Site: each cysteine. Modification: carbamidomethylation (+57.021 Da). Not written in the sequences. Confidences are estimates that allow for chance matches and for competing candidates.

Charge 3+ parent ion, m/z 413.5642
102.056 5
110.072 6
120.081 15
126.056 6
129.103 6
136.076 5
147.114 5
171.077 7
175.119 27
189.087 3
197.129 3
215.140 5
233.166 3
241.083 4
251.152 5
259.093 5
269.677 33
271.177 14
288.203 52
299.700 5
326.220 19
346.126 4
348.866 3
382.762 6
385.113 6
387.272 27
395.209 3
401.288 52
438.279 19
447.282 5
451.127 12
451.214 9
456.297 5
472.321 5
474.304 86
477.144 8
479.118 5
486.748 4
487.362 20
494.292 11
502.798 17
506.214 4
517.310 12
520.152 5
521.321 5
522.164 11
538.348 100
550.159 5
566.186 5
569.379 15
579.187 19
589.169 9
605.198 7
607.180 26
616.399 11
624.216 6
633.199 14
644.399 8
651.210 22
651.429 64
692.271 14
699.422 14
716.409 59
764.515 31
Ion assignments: y1 at 175.119 | y2 at 288.203 | y3 at 401.288 | y4 at 538.348 | y4++ at 269.677 | y5 at 651.429 | y5++ at 326.220 | y6 at 764.515 | y6++ at 382.762 | y7++ at 447.282 | b3 at 346.126 | y2-NH3 at 271.177 | y4-NH3 at 521.321 | y7-H2O++ at 438.279 | y8-H2O++ at 502.798 | a1 at 102.056 | a2 at 189.087 | int EE-H2O at 241.083 | int LH at 251.152 | int EE at 259.093 | imm H at 110.072
Best candidate: ESEELLHLLR [secure, 98%]
Chemical formula: C54H91N15O18 | Calculated monoisotopic mass: 1237.6667 Da | Mass error: +3.3 ppm | Share of listed intensity explained: 47% | Bonds covered: 7 of 9 | Source protein: C2H2-type domain-containing protein (BN1205_072863, V4ZI16) | Neutral mass: 1237.671 Da | Order not fixed by the main ion series: E1-E3

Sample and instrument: The study's record names Homo sapiens and Toxoplasma gondii RH. Sample details: strain: RH AP2XII-1 mAID / AP2XI-2 mAID; material: infected human foreskin fibroblast cells; genotype: AP2XII-1 and AP2XI-2 conditional double knockdown (auxin-inducible degron); treatment: indole-3-acetic acid (AP2 depletion); time: 48 h; medium: DMEM with 10% fetal bovine serum. Proteins were subjected to digestion with trypsin. Data acquired on Q Exactive HF.